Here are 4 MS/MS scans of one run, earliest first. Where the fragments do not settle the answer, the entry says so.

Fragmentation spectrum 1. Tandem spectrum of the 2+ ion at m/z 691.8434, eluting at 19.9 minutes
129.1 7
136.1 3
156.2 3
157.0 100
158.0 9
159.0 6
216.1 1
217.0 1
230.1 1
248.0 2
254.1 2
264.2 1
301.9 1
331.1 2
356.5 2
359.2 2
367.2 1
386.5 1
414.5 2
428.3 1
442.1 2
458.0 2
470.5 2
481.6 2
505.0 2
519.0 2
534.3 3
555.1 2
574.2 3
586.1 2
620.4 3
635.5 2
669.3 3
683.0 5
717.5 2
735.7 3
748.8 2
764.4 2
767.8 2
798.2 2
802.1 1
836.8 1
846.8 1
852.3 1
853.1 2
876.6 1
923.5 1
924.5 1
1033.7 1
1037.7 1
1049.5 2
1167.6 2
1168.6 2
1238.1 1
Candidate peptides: unassigned

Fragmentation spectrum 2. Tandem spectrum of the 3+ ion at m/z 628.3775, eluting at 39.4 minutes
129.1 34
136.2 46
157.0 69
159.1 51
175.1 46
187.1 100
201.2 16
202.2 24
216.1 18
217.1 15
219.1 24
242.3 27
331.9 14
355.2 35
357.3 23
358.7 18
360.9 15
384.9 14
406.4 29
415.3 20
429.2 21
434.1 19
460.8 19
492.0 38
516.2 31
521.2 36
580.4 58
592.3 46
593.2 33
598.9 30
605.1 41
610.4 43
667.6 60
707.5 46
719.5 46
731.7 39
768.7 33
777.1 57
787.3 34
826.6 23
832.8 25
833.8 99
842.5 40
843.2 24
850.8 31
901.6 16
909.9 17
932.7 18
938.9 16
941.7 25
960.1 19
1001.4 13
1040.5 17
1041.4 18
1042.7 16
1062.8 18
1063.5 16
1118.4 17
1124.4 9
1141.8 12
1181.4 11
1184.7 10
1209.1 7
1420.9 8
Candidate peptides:
* KQMKILTDIVWPVIAK (confidence 0.25)
Assigned peaks:
129.1 34 y1-H2O or b2++
136.2 46 unassigned
157.0 69 unassigned
159.1 51 imm W
175.1 46 unassigned
187.1 100 unassigned
201.2 16 y2-NH3
202.2 24 unassigned
216.1 18 unassigned
217.1 15 unassigned
219.1 24 unassigned
242.3 27 unassigned
331.9 14 unassigned
355.2 35 unassigned
357.3 23 y6++
358.7 18 unassigned
360.9 15 unassigned
384.9 14 unassigned
406.4 29 unassigned
415.3 20 unassigned
429.2 21 unassigned
434.1 19 unassigned
460.8 19 unassigned
492.0 38 unassigned
516.2 31 b4
521.2 36 y9++
580.4 58 unassigned
592.3 46 unassigned
593.2 33 unassigned
598.9 30 unassigned
605.1 41 unassigned
610.4 43 unassigned
667.6 60 unassigned
707.5 46 unassigned
719.5 46 unassigned
731.7 39 unassigned
768.7 33 unassigned
777.1 57 b13++
787.3 34 unassigned
826.6 23 unassigned
832.8 25 unassigned
833.8 99 b14++
842.5 40 unassigned
843.2 24 unassigned
850.8 31 unassigned
901.6 16 unassigned
909.9 17 unassigned
932.7 18 unassigned
938.9 16 unassigned
941.7 25 unassigned
960.1 19 unassigned
1001.4 13 unassigned
1040.5 17 y9
1041.4 18 unassigned
1042.7 16 unassigned
1062.8 18 unassigned
1063.5 16 unassigned
1118.4 17 unassigned
1124.4 9 unassigned
1141.8 12 y10
1181.4 11 unassigned
1184.7 10 unassigned
1209.1 7 unassigned
1420.9 8 unassigned

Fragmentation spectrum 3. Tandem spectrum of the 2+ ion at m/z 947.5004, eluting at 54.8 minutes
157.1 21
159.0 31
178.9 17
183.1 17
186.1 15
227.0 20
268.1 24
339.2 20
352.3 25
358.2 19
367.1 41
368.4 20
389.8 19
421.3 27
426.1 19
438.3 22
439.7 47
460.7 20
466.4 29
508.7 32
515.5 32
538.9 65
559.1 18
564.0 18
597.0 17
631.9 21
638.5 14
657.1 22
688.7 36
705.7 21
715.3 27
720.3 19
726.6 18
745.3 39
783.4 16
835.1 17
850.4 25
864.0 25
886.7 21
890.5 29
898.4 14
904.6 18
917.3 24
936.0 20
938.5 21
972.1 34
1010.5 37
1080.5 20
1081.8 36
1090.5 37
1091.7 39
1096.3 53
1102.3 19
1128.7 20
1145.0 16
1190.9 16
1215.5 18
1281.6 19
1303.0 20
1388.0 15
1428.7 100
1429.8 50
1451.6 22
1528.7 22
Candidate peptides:
* GPIVVPTAGEEVPGNSGSVK (confidence 0.40)
Assigned peaks:
157.1 21 unassigned
159.0 31 unassigned
178.9 17 unassigned
183.1 17 unassigned
186.1 15 unassigned
227.0 20 unassigned
268.1 24 b3
339.2 20 a4
352.3 25 unassigned
358.2 19 unassigned
367.1 41 b4
368.4 20 unassigned
389.8 19 unassigned
421.3 27 unassigned
426.1 19 unassigned
438.3 22 a5
439.7 47 unassigned
460.7 20 unassigned
466.4 29 b5
508.7 32 unassigned
515.5 32 unassigned
538.9 65 unassigned
559.1 18 unassigned
564.0 18 unassigned
597.0 17 unassigned
631.9 21 unassigned
638.5 14 unassigned
657.1 22 unassigned
688.7 36 unassigned
705.7 21 unassigned
715.3 27 unassigned
720.3 19 unassigned
726.6 18 unassigned
745.3 39 y8
783.4 16 unassigned
835.1 17 unassigned
850.4 25 unassigned
864.0 25 unassigned
886.7 21 unassigned
890.5 29 unassigned
898.4 14 unassigned
904.6 18 unassigned
917.3 24 unassigned
936.0 20 unassigned
938.5 21 p-H2O++
972.1 34 unassigned
1010.5 37 unassigned
1080.5 20 unassigned
1081.8 36 unassigned
1090.5 37 unassigned
1091.7 39 unassigned
1096.3 53 unassigned
1102.3 19 y11
1128.7 20 unassigned
1145.0 16 unassigned
1190.9 16 unassigned
1215.5 18 unassigned
1281.6 19 unassigned
1303.0 20 unassigned
1388.0 15 unassigned
1428.7 100 y15
1429.8 50 y15 13C
1451.6 22 unassigned
1528.7 22 unassigned

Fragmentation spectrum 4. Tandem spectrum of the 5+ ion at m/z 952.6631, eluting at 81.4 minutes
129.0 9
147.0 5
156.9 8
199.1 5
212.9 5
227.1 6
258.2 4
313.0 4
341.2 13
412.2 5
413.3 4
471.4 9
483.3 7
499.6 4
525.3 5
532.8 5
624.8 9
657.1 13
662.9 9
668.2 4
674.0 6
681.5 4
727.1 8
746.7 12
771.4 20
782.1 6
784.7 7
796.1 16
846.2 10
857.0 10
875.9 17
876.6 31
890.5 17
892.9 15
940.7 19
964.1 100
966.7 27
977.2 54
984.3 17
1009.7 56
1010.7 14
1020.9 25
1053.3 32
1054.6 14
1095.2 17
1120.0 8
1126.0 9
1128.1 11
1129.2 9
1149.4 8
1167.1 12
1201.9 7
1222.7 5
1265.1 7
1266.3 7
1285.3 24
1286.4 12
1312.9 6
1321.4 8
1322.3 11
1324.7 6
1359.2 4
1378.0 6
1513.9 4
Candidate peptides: no peptide assigned

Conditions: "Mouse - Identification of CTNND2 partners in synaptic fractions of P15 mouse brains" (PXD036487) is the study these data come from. Organism of origin: Mus musculus. The study seeks binding partners of the synaptic protein CTNND2 (delta-catenin) in developing synapses. Synaptic membrane fractions from postnatal day 15 mouse brains were immunoprecipitated with an anti-CTNND2 antibody or control rabbit IgG, and the bound proteins were identified by LC-MS/MS. Sample details: strain: Swiss; material: brain synaptic membrane fraction; time: postnatal day 15. The proteins had been digested by trypsin. These are HCD spectra acquired on Orbitrap Fusion. Fragment tolerance: 0.5 m/z.